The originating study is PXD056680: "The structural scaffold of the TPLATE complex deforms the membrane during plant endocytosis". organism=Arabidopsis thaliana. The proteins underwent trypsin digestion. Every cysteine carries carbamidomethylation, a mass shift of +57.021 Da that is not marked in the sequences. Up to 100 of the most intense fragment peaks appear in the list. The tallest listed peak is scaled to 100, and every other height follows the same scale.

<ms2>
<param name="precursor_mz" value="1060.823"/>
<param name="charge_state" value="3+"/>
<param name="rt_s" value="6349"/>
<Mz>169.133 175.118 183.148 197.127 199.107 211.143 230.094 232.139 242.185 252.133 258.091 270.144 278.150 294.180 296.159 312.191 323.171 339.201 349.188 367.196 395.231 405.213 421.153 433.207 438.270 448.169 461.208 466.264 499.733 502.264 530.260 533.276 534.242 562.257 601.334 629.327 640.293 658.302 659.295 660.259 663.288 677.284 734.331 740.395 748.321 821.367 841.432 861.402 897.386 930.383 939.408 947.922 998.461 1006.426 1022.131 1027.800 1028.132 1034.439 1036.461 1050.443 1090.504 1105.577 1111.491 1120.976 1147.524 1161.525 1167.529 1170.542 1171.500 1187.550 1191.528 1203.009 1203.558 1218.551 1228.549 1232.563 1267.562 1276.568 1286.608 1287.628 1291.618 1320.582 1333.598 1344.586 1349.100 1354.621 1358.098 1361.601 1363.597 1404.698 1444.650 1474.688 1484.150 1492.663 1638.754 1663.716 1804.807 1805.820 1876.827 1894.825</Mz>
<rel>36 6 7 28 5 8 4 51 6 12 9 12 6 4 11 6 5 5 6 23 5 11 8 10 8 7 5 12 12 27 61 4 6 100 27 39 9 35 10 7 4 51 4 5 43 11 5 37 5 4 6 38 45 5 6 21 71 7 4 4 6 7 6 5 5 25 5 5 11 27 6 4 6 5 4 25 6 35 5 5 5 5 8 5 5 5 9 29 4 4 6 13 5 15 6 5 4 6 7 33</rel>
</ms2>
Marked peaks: 175.118 = y1 +R, 232.139 = y2 +G, 461.208 = y4 +ND, 562.257 = y5 +T, 677.284 = y6 +D, 748.321 = y7 +A, 861.402 = y8 +L, 998.461 = y9 +H, 499.733 = y9++, 1161.525 = y10 +Y, 1232.563 = y11 +A, 1361.601 = y12 +E, 1474.688 = y13 +I, 1894.825 = y16 +PCY, 947.922 = y16++, 1120.976 = y20++, 1171.500 = y21++ +T, 1276.568 = y23++ +PL, 1358.098 = y24++ +Y, 1492.663 = y27++ +PTA, 1027.800 = y28+++ +P, 197.127 = b2 +VP, 294.180 = b3 +P, 395.231 = b4 +T, 466.264 = b5 +A, 629.327 = b6 +Y, 660.259 = y6-NH3, 1344.586 = y12-NH3, 1876.827 = y16-H2O, 939.408 = y16-NH3++, 1267.562 = y23-H2O++, 1349.100 = y24-H2O++, 1484.150 = y27-NH3++, 169.133 = a2, 438.270 = a5, 601.334 = a6, 183.148 = internal PL-CO, 199.107 = internal PT, 211.143 = internal PL, 230.094 = internal PC-CO, 252.133 = internal PTA-H2O, 258.091 = internal PC, 270.144 = internal PTA, 278.150 = internal PPT-H2O, 296.159 = internal PPT, 312.191 = internal PLT, 367.196 = internal PPTA, 421.153 = internal PCY, 433.207 = internal PTAY, 530.260 = internal PPTAY, 1028.132 = y28+++ isotope
Ranking:
* VPPTAYPLTGSSDPCYIEAYHLADTNDGR | 99%
Calculated monoisotopic mass: 3179.4506 Da
Bonds covered: 21 of 28
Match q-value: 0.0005
Neutral mass: 3179.447 Da
Order taken from the database: P7-L8, G10-D13, P14-Y16, N26-D27